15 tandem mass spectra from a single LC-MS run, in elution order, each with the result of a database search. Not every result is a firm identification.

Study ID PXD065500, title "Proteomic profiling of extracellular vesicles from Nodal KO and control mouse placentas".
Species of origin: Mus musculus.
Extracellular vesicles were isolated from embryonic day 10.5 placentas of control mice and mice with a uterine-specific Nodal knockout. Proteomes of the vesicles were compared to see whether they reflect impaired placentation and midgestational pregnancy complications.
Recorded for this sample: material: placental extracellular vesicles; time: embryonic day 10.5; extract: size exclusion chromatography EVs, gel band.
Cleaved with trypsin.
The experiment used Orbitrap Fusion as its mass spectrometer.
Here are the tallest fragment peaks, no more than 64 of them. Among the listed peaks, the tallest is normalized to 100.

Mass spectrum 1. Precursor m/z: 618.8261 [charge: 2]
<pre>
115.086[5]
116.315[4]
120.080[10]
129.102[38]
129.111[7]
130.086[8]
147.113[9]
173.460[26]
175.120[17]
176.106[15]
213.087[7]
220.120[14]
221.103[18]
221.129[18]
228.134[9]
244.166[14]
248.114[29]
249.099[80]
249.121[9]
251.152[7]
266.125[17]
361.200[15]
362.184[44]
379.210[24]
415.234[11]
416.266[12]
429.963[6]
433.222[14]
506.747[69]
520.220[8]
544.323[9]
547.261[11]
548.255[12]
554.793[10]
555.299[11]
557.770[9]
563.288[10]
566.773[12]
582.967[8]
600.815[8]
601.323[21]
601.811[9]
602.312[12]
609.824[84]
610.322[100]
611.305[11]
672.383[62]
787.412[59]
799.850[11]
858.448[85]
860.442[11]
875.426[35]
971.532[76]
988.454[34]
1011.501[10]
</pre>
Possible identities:
- QHLAN(+0.98)QQALGR (very likely, 90%)
Mods: deamidation on N5 | Matched intensity: 62%
Fragment assignments:
- 129.11: Imm-R
- 175.12: y1
- 248.11: b2-18
- 249.10: b2-17
- 249.12: b2-18 13C
- 251.15: internal HL
- 266.13: b2
- 361.20: b3-18
- 362.18: b3-17
- 379.21: b3
- 416.27: y4
- 433.22: b4-17
- 544.32: y5
- 547.26: b5-18
- 548.26: b5-17
- 554.79: y10^2+
- 555.30: y10^2+ 13C
- 609.82: p-18^2+
- 610.32: p-17^2+
- 672.38: y6
- 787.41: y7
- 858.45: y8
- 971.53: y9

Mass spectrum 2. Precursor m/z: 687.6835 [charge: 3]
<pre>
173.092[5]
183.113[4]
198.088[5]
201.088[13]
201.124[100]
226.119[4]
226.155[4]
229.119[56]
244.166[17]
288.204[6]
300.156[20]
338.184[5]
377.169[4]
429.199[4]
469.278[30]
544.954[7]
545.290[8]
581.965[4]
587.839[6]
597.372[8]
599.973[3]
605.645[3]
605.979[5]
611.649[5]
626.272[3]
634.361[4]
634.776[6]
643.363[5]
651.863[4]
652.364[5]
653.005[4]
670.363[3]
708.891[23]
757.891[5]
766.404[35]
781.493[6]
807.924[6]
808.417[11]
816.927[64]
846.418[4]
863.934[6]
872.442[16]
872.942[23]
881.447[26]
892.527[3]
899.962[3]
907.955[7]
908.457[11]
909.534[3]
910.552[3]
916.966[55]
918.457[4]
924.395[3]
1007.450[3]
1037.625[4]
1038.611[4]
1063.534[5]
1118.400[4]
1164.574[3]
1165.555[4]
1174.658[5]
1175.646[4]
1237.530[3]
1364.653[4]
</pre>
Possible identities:
- DLAETN(+0.98)NQHQQALKPQPK (likely, 75%)
- DLAETNN(+0.98)QHQQALKPQPK (long shot, 15%)
Same sequence; the site is what is uncertain.
Fragment assignments (first sequence):
- 173.09: internal AE-28
- 201.09: internal AE
- 201.12: a2
- 226.12: internal PQ
- 226.16: y2-18
- 229.12: b2
- 244.17: y2
- 300.16: b3
- 429.20: b4
- 469.28: y4
- 587.84: y10^2+
- 597.37: y5
- 611.65: y16^3+
- 651.86: y11^2+
- 652.36: y11^2+ 13C
- 708.89: y12^2+
- 757.89: y13-17^2+
- 766.40: y13^2+
- 781.49: y7
- 807.92: y14-18^2+
- 808.42: y14-17^2+
- 816.93: y14^2+
- 872.44: y15-18^2+
- 872.94: y15-17^2+
- 881.45: y15^2+
- 892.53: y8-17
- 907.96: y16-18^2+
- 908.46: y16-17^2+
- 916.97: y16^2+
- 1174.66: y10
- 1175.65: y10 13C

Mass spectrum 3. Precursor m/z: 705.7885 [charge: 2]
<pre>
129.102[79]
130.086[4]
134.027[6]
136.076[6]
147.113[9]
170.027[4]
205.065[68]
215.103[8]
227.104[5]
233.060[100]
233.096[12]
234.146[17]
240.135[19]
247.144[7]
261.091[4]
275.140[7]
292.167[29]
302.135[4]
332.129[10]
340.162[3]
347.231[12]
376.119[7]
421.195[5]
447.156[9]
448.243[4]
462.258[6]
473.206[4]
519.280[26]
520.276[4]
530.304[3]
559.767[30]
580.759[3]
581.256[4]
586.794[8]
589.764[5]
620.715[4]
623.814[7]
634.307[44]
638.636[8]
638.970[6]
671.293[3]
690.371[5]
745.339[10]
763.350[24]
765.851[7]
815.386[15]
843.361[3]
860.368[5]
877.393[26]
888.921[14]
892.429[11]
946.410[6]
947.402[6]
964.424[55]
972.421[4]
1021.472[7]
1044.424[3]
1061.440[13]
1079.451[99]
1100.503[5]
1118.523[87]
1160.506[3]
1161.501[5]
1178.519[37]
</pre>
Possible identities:
- AC[+58.0055]VDSNEN[+0.9840]GDLSK (very likely, 90%)
Fragment assignments:
- 129.10: y1-18
- 130.09: y1-17
- 147.11: y1
- 205.07: a2
- 215.10: internal VD
- 233.06: b2
- 233.10: internal C[+58.0055]V-28
- 234.15: y2
- 261.09: internal C[+58.0055]V
- 302.14: internal VDS
- 332.13: b3
- 347.23: y3
- 376.12: internal C[+58.0055]VD
- 447.16: b4
- 462.26: y4
- 519.28: y5
- 520.28: y5 13C
- 580.76: y11-18^2+
- 581.26: y11-17^2+
- 589.76: y11^2+
- 634.31: y6
- 745.34: y7-18
- 763.35: y7
- 860.37: y8-17
- 877.39: y8
- 946.41: y9-18
- 947.40: y9-17
- 964.42: y9
- 1061.44: y10-18
- 1079.45: y10
- 1160.51: y11-18
- 1161.50: y11-17
- 1178.52: y11

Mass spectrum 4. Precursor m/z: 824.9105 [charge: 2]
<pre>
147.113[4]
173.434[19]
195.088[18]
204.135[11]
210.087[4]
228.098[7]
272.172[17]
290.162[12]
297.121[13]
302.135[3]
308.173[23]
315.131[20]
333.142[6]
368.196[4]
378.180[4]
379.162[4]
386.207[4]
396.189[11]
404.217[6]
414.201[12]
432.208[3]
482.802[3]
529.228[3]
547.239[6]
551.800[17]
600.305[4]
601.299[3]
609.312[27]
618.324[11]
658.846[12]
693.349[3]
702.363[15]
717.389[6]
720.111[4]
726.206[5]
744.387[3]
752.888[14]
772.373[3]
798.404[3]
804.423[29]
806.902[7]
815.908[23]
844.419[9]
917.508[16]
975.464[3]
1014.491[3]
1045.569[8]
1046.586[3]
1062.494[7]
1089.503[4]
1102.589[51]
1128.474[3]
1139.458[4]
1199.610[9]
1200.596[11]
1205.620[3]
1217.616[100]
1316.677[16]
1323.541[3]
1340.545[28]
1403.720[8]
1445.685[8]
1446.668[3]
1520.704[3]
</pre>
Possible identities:
- GSTSVN(+0.98)GQISVREEGK (near certain, 99%)
Mods: deamidation on N6 | Matched intensity: 63%
Fragment assignments:
- 147.11: y1
- 204.14: y2
- 228.10: b3-18
- 302.14: internal SVN(+0.98)
- 315.13: b4-18
- 333.14: b4
- 386.21: internal GQIS
- 404.22: a5
- 414.20: b5-18
- 432.21: b5
- 529.23: b6-18
- 547.24: b6
- 551.80: y10^2+
- 601.30: y5-17
- 609.31: y11^2+
- 618.32: y5
- 702.36: y13^2+
- 717.39: y6
- 752.89: y14^2+
- 804.42: y7
- 815.91: p-18^2+
- 917.51: y8
- 1045.57: y9
- 1046.59: y9 13C
- 1102.59: y10
- 1199.61: y11-18
- 1200.60: y11-17
- 1217.62: y11
- 1403.72: y13
- 1445.69: b14
- 1446.67: b14 13C

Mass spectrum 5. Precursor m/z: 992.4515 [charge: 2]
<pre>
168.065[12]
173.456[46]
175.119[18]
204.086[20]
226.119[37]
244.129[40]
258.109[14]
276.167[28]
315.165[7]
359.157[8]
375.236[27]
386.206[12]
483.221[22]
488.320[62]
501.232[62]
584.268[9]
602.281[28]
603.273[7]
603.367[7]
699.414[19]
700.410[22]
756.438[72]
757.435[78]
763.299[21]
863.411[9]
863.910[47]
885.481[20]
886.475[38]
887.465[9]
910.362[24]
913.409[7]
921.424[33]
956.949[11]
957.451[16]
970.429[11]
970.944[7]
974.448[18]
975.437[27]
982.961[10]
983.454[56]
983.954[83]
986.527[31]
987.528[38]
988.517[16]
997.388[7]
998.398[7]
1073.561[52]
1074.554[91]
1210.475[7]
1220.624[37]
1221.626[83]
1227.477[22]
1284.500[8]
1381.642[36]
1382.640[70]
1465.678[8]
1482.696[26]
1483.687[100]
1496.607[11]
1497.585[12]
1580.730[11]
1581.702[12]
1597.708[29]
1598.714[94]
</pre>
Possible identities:
- AADKDTC[+58.0055]FSTEGPN[+0.9840]LVTR (very likely, 90%)
Fragment assignments:
- 175.12: y1
- 244.13: internal DK
- 258.11: b3
- 276.17: y2
- 315.17: internal ADK
- 359.16: internal DKD
- 375.24: y3
- 386.21: b4
- 483.22: b5-18
- 488.32: y4
- 501.23: b5
- 584.27: b6-18
- 602.28: b6
- 603.37: y5
- 700.41: y6
- 757.44: y7
- 763.30: b7
- 863.91: y15^2+
- 886.48: y8
- 887.47: y8 13C
- 910.36: b8
- 921.42: y16^2+
- 956.95: y17^2+
- 957.45: y17^2+ 13C
- 983.45: p-18^2+
- 983.95: p-17^2+
- 987.53: y9
- 988.52: y9 13C
- 997.39: b9
- 998.40: b9 13C
- 1074.55: y10
- 1210.48: b11-17
- 1221.63: y11
- 1227.48: b11
- 1284.50: b12
- 1382.64: y12
- 1465.68: y13-18
- 1483.69: y13
- 1496.61: b14
- 1580.73: y14-18
- 1581.70: y14-17
- 1598.71: y14

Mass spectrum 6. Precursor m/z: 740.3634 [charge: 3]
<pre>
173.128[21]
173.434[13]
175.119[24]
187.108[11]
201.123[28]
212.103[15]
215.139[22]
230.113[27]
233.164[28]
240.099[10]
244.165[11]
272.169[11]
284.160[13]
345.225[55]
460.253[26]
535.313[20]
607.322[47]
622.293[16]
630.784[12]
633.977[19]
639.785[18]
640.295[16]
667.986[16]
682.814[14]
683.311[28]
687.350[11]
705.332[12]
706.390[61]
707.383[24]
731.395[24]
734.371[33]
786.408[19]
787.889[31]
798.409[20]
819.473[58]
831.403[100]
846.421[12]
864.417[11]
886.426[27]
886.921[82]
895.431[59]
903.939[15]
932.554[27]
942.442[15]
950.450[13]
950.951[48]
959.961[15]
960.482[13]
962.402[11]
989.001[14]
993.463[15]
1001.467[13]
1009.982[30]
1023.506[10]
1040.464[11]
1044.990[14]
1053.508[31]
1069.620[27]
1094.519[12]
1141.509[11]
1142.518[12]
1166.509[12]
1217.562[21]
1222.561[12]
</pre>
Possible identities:
- LSTQQSC[+58.0055]NTEHLIVFN[+0.9840]GIR (very likely, 90%)
Fragment assignments:
- 173.13: a2
- 175.12: y1
- 201.12: b2
- 212.10: internal TQ-18
- 230.11: internal TQ
- 284.16: b3-18
- 345.23: y3
- 460.25: y4
- 535.31: y9^2+
- 607.32: y5
- 706.39: y6
- 707.38: y12^2+
- 787.89: y13^2+
- 819.47: y7
- 831.40: y14^2+
- 886.43: y15-18^2+
- 886.92: y15-17^2+
- 895.43: y15^2+
- 932.55: y8
- 950.45: y16-18^2+
- 950.95: y16-17^2+
- 1001.47: y17-17^2+
- 1009.98: y17^2+
- 1044.99: y18-17^2+
- 1053.51: y18^2+
- 1069.62: y9

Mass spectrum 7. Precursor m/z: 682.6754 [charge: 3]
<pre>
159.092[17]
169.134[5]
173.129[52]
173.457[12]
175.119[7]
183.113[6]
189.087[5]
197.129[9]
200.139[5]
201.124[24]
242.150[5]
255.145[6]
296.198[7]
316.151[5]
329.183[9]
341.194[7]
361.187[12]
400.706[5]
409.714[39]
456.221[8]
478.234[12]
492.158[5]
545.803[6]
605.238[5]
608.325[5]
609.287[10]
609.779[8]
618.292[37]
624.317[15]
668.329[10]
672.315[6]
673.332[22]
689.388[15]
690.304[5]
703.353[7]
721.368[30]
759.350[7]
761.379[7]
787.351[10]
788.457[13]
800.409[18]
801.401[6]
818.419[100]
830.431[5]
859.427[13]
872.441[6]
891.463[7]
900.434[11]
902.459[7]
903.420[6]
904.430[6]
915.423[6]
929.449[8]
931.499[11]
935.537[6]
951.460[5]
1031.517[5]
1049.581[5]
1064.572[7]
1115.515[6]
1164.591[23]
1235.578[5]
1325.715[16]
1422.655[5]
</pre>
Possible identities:
- SLQPVVSC[+58.0055]GWLPPPAN[+0.9840]GHK (very likely, 90%)
Fragment assignments:
- 159.09: Imm-W
- 169.13: internal PV-28
- 173.13: a2
- 183.11: b2-18
- 197.13: internal PV
- 201.12: b2
- 242.15: internal LQ
- 296.20: internal PVV
- 329.18: b3
- 341.19: y3
- 361.19: y7^2+
- 409.71: y8^2+
- 456.22: y4
- 478.23: internal PPPAN[+0.9840]
- 492.16: internal SC[+58.0055]GW
- 624.32: y6
- 668.33: y12^2+
- 721.37: y7
- 761.38: y14^2+
- 801.40: y8-17
- 818.42: y8
- 859.43: y16^2+
- 872.44: b8
- 929.45: b9
- 931.50: y9
- 1115.52: b10
- 1422.66: y13

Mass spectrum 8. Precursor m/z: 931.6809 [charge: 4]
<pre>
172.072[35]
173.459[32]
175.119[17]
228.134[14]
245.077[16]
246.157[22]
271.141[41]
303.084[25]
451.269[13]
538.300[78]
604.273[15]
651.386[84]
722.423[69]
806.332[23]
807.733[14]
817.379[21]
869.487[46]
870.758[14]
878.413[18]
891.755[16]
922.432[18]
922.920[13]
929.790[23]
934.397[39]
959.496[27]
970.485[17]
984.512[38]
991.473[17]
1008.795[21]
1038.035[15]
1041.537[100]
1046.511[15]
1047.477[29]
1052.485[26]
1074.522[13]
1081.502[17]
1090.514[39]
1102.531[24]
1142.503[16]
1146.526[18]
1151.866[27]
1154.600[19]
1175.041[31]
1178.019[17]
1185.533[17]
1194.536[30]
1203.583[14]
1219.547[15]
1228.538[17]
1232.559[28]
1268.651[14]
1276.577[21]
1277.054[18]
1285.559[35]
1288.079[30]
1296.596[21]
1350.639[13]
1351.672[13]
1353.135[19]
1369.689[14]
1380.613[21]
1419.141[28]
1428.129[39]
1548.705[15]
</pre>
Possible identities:
- NGVNALMSTMLQN(+0.98)GDEEKKNPAWFLQSDNEDAR (very likely, 95%)
Mods: deamidation on N13 | Matched intensity: 31%
Fragment assignments:
- 172.07: b2
- 175.12: y1
- 246.16: y2
- 271.14: b3
- 604.27: y5
- 806.33: y7
- 934.40: y8
- 1008.80: y26^3+
- 1047.48: y9
- 1052.49: y27^3+
- 1146.53: y19^2+
- 1151.87: y30^3+
- 1175.04: y20^2+
- 1194.54: y10
- 1232.56: y21^2+
- 1288.08: y22-17^2+
- 1296.60: y22^2+
- 1353.14: y23^2+
- 1380.61: y11
- 1548.71: y13

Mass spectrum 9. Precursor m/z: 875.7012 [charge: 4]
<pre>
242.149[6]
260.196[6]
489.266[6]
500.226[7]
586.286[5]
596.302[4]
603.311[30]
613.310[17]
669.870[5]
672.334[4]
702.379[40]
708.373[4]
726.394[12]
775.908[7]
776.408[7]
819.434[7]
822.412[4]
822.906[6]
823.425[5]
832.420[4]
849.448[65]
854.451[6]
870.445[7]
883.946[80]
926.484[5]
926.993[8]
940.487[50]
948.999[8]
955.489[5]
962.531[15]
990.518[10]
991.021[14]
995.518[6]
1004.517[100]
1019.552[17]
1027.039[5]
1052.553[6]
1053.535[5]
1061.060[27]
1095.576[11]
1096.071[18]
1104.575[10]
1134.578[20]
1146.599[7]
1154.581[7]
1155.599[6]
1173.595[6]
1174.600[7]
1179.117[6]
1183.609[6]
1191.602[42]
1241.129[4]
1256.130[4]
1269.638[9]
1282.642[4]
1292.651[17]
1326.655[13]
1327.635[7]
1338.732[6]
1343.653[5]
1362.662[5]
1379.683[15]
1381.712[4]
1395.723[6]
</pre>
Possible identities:
- SFQHLLQTLNRPDSELQLSTGN(+0.98)GLFVNNDLK (near certain, 99%)
Mods: deamidation on N22 | Matched intensity: 81%
Fragment assignments:
- 242.15: internal LQ
- 260.20: y2
- 489.27: y4
- 500.23: b4
- 586.29: y5-17
- 596.30: y11^2+
- 603.31: y5
- 613.31: b5
- 669.87: b11^2+
- 702.38: y6
- 726.39: b6
- 775.91: b13^2+
- 776.41: b13^2+ 13C
- 832.42: y7-17
- 849.45: y7
- 854.45: b7
- 883.95: b15^2+
- 940.49: b16^2+
- 962.53: y8
- 995.52: b17-18^2+
- 1004.52: b17^2+
- 1019.55: y9
- 1052.55: b18-17^2+
- 1061.06: b18^2+
- 1095.58: b19-18^2+
- 1096.07: b19-17^2+
- 1104.58: b19^2+
- 1134.58: y10
- 1173.60: y11-18
- 1174.60: y11-18 13C
- 1183.61: b21^2+
- 1191.60: y11
- 1241.13: b22^2+
- 1269.64: b23^2+
- 1292.65: y12
- 1338.73: b11
- 1362.66: y13-17
- 1379.68: y13

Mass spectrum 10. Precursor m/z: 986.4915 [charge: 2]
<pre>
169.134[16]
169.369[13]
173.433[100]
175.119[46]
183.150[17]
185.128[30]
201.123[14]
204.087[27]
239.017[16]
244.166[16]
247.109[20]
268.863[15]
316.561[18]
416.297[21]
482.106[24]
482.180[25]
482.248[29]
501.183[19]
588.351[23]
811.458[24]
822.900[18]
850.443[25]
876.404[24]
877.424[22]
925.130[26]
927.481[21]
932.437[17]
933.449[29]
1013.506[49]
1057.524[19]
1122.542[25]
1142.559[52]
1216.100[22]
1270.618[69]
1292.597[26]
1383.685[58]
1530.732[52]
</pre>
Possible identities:
- ALEQFLQEYFDGN(+0.98)LKR (near certain, 98%)
Mods: deamidation on N13 | Matched intensity: 42%
Fragment assignments:
- 175.12: y1
- 185.13: b2
- 416.30: y3
- 588.35: y5
- 850.44: y7
- 1013.51: y8
- 1122.54: b9
- 1142.56: y9
- 1270.62: y10
- 1383.69: y11
- 1530.73: y12

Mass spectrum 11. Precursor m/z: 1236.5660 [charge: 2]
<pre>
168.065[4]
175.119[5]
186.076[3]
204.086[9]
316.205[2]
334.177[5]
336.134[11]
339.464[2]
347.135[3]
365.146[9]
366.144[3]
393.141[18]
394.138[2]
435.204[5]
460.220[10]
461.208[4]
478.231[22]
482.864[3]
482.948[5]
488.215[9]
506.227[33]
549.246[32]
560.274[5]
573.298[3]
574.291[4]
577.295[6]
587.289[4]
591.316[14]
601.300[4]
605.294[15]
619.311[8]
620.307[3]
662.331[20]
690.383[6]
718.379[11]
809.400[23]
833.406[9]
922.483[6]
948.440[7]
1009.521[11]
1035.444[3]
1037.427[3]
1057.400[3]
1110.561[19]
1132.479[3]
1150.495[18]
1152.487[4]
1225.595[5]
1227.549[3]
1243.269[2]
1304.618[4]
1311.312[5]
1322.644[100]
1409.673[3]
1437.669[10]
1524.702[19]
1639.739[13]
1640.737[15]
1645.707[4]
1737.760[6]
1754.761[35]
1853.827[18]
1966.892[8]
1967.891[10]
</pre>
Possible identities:
- LN[+0.9840]GGYLVDDSDPDTSLFINVC[+58.0055]R (very likely, 85%)
Fragment assignments:
- 175.12: y1
- 334.18: internal GYL
- 336.13: y2
- 393.14: internal N[+0.9840]GGY
- 394.14: internal N[+0.9840]GGY 13C
- 435.20: y3
- 478.23: a5
- 488.22: b5-18
- 506.23: b5
- 549.25: y4
- 591.32: a6
- 601.30: b6-18
- 619.31: b6
- 620.31: b6 13C
- 662.33: y5
- 690.38: a7
- 718.38: b7
- 809.40: y6
- 833.41: b8
- 922.48: y7
- 948.44: b9
- 1009.52: y8
- 1110.56: y9
- 1132.48: b11-18
- 1150.50: b11
- 1225.60: y10
- 1322.64: y11
- 1437.67: y12
- 1524.70: y13
- 1639.74: y14
- 1640.74: y14 13C
- 1754.76: y15
- 1853.83: y16
- 1966.89: y17
- 1967.89: y17 13C

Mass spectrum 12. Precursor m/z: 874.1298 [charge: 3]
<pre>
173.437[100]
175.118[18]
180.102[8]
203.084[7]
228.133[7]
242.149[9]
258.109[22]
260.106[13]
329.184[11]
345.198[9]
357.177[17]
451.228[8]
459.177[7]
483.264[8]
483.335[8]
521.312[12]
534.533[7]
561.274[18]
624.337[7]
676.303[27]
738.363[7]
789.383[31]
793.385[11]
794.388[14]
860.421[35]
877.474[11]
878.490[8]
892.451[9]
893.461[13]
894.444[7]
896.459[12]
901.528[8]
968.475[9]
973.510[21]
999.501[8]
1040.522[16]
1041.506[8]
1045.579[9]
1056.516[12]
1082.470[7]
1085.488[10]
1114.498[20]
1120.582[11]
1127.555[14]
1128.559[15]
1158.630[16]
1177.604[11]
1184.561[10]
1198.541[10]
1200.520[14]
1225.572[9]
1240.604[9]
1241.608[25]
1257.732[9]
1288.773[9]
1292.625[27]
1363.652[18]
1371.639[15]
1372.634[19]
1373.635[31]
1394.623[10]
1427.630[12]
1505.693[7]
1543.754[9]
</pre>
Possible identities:
- GEAVPLGPGVPALVAN(+0.98)GFLALDASNNR (toss-up, 40%)
Fragment assignments:
- 175.12: y1
- 258.11: b3
- 329.18: a4
- 357.18: b4
- 521.31: internal PLGPGV
- 561.27: y5
- 624.34: b7
- 676.30: y6
- 789.38: y7
- 860.42: y8
- 877.47: b10
- 878.49: b10 13C
- 973.51: y9
- 1045.58: b12
- 1120.58: y10
- 1158.63: b13
- 1177.60: y11
- 1257.73: b14
- 1292.63: y12
- 1363.65: y13

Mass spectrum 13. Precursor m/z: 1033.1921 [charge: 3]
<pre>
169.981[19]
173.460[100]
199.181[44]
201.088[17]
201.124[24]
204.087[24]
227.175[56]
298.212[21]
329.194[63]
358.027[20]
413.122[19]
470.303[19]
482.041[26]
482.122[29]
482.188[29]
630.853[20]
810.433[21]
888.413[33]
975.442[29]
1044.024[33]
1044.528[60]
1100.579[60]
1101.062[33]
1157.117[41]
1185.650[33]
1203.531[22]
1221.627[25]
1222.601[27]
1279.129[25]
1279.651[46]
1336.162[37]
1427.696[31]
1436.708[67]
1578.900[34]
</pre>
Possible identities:
- LLAENN(+0.98)EIISNIRDSVINLSESVEDGPR (likely, 70%)
- LLAEN(+0.98)NEIISNIRDSVINLSESVEDGPR (long shot, 10%)
- LLAENNEIISNIRDSVIN(+0.98)LSESVEDGPR (long shot, 10%)
Same sequence; the site is what is uncertain.
Fragment assignments (first sequence):
- 199.18: a2
- 201.09: internal AE
- 201.12: internal IS
- 227.18: b2
- 298.21: b3
- 329.19: y3
- 888.41: y8
- 975.44: y9
- 1044.02: y19^2+
- 1044.53: y19^2+ 13C
- 1100.58: y20^2+
- 1157.12: y21^2+
- 1221.63: y22^2+
- 1279.13: y23^2+
- 1279.65: y23^2+ 13C
- 1336.16: y24^2+
- 1427.70: y26-17^2+

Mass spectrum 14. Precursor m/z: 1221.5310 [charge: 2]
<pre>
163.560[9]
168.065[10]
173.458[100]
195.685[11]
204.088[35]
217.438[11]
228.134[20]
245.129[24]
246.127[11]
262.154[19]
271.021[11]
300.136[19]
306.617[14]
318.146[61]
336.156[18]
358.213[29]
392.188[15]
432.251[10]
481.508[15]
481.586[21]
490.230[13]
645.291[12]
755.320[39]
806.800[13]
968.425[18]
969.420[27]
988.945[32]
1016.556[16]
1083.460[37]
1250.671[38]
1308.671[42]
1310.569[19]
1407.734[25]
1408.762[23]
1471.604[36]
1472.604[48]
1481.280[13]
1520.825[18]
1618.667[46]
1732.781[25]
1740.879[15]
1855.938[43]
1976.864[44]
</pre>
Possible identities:
- FSTMPFLFC[+58.0055]NIN[+0.9840]NVC[+58.0055]NFASR (toss-up, 60%)
- FSTMPFLFC[+58.0055]NINN[+0.9840]VC[+58.0055]NFASR (long shot, 30%)
Same sequence; the site is what is uncertain.
Fragment assignments (first sequence):
- 245.13: y2-17
- 262.15: y2
- 318.15: b3-18
- 336.16: b3
- 358.21: internal PFL
- 755.32: y6
- 968.43: y8
- 1083.46: y9
- 1310.57: y11
- 1471.60: y12
- 1472.60: y12 13C
- 1618.67: y13

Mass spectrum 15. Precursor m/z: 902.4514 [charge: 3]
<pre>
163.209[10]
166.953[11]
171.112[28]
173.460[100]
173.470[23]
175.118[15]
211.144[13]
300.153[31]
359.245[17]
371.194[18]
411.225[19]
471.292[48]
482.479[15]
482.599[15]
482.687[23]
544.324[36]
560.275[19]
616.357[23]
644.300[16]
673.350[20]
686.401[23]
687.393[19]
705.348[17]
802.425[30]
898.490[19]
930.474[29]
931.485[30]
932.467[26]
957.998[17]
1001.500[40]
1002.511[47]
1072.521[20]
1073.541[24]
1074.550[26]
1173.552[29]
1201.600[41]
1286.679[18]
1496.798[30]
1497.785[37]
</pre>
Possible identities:
- AVEASNAYSSILQAVQAAEDAAGQ(+0.98)ALR (long shot, 35%)
Fragment assignments:
- 171.11: b2
- 175.12: y1
- 300.15: b3
- 359.25: y3
- 371.19: b4
- 616.36: y6
- 687.39: y7
- 802.43: y8
- 898.49: y18-17^2+
- 931.49: y9
- 1002.51: y10
- 1073.54: y11
- 1074.55: y11 13C
- 1201.60: y12